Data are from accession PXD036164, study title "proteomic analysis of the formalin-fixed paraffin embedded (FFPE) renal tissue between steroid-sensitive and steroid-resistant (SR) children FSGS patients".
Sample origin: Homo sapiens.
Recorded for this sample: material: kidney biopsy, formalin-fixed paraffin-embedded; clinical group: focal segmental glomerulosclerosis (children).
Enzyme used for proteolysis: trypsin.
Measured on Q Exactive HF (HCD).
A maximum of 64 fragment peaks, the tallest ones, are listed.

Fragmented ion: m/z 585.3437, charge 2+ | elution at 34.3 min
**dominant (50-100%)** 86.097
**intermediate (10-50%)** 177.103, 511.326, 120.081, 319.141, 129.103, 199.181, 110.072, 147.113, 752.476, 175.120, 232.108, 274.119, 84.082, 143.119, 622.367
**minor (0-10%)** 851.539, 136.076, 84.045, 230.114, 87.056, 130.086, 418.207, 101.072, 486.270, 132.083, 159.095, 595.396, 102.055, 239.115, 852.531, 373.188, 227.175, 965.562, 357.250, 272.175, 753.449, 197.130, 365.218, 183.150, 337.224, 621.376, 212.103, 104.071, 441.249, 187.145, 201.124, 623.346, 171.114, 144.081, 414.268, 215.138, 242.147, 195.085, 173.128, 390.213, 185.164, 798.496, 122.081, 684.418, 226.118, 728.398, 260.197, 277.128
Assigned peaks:
| m/z | ion |
|---|---|
| 147.113 | y1 +K |
| 260.197 | y2 +I |
| 357.250 | y3 +P |
| 414.268 | y4 +G |
| 511.326 | y5 +P |
| 752.476 | y7 +IQ |
| 851.539 | y8 +V |
| 319.141 | b2 +[Carbamidomethyl]-FN |
| 418.207 | b3 +V |
| 129.103 | y1-H2O |
| 130.086 | y1-NH3 |
| 622.367 | y6-NH3 |
| 177.103 | a1 |
| 390.213 | a3 |
| 226.118 | int(QP) |
| 365.218 | int(PGPI) |
| 84.045 | Q-NH3 immonium |
| 84.082 | K-NH3 immonium |
| 86.097 | L/I immonium |
| 87.056 | N immonium |
| 101.072 | Q immonium |
| 120.081 | F immonium |
Sequences that fit:
#1 [Carbamidomethyl]-FNVIQPGPIK, favoured, 75%